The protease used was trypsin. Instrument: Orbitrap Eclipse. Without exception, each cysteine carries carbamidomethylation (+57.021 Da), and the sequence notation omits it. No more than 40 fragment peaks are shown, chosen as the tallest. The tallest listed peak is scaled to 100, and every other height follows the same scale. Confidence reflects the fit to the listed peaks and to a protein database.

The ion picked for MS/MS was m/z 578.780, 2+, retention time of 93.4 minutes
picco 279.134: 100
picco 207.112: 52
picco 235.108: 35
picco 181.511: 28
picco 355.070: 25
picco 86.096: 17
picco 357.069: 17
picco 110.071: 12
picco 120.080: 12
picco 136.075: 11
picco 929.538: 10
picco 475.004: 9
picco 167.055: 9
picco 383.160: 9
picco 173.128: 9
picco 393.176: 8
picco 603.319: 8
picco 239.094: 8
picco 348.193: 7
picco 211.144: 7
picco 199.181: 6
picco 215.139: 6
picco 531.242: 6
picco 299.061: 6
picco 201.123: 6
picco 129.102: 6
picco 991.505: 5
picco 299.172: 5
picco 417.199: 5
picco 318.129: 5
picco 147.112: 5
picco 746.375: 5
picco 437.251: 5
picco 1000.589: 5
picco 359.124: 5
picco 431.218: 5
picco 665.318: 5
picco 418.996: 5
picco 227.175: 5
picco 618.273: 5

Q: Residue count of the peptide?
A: Its length is 10 residues.

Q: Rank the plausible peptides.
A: {"SFITTDVNPY": 0.99}

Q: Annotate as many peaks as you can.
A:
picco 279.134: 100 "y2"
picco 207.112: 52 "a2"
picco 235.108: 35 "b2"
picco 181.511: 28 "?"
picco 355.070: 25 "?"
picco 86.096: 17 "immonium L/I"
picco 357.069: 17 "?"
picco 110.071: 12 "?"
picco 120.080: 12 "immonium F"
picco 136.075: 11 "immonium Y"
picco 929.538: 10 "?"
picco 475.004: 9 "?"
picco 167.055: 9 "?"
picco 383.160: 9 "?"
picco 173.128: 9 "?"
picco 393.176: 8 "y3"
picco 603.319: 8 "?"
picco 239.094: 8 "?"
picco 348.193: 7 "b3"
picco 211.144: 7 "?"
picco 199.181: 6 "?"
picco 215.139: 6 "internal IT"
picco 531.242: 6 "?"
picco 299.061: 6 "?"
picco 201.123: 6 "?"
picco 129.102: 6 "?"
picco 991.505: 5 "?"
picco 299.172: 5 "?"
picco 417.199: 5 "internal TTDV"
picco 318.129: 5 "internal TTD"
picco 147.112: 5 "?"
picco 746.375: 5 "b7-18"
picco 437.251: 5 "?"
picco 1000.589: 5 "?"
picco 359.124: 5 "?"
picco 431.218: 5 "?"
picco 665.318: 5 "b6"
picco 418.996: 5 "?"
picco 227.175: 5 "?"
picco 618.273: 5 "?"

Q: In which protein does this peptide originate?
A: Leucine--tRNA ligase, cytoplasmic (LARS1, Q9P2J5), residues 204 to 213.

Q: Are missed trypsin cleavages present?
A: Count: 0.

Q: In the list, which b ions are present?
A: b2, b3 and b6.